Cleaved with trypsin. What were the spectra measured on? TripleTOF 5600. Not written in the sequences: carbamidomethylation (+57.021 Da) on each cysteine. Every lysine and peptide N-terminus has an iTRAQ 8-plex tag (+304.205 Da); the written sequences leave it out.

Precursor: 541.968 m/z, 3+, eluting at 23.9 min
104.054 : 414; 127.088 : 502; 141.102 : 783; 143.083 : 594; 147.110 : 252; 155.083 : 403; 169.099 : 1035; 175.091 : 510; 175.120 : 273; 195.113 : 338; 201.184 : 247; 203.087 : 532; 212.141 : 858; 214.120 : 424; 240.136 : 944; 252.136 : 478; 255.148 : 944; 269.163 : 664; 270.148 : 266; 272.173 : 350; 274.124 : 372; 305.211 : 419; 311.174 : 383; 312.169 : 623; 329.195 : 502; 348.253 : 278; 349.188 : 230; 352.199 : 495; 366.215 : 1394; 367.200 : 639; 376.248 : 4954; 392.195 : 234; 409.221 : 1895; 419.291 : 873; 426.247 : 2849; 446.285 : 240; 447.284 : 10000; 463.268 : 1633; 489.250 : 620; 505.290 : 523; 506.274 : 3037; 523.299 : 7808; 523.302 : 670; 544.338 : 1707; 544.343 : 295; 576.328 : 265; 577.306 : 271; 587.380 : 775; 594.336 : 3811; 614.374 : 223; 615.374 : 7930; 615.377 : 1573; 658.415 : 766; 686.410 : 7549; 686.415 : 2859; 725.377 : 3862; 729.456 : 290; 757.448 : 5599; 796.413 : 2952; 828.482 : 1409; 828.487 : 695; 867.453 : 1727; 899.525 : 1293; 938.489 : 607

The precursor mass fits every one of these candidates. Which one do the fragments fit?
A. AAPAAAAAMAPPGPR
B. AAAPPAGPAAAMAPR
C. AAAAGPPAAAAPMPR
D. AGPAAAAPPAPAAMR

Option A.

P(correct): 99%
Fragment assignments:
y1 +R: 175.120
y2 +P: 272.173
y3 +G: 329.195
y4 +P: 426.247
y5 +P: 523.299
y6 +A: 594.336
y7 +M: 725.377
y8 +A: 796.413
y9 +A: 867.453
y10 +A: 938.489
b1 +A: 376.248
b2 +A: 447.284
b3 +P: 544.338
b4 +A: 615.377
b5 +A: 686.415
b6 +A: 757.448
b7 +A: 828.487
b8 +A: 899.525
y2-17: 255.148
y3-17: 312.169
y4-17: 409.221
y5-17: 506.274
y6-17: 577.306
a1: 348.253
a2: 419.291
a4: 587.380
a5: 658.415
a6: 729.456
int(PG-28): 127.088
int(AP-28): 141.102
int(PG): 155.083
int(AP): 169.099
int(AM-28): 175.091
int(PP): 195.113
int(AM): 203.087
int(AAA): 214.120
int(APA): 240.136
int(PPG): 252.136
int(AAM): 274.124
int(APAA): 311.174
int(PPGP): 349.188
Imm-M: 104.054
tag ion: 305.211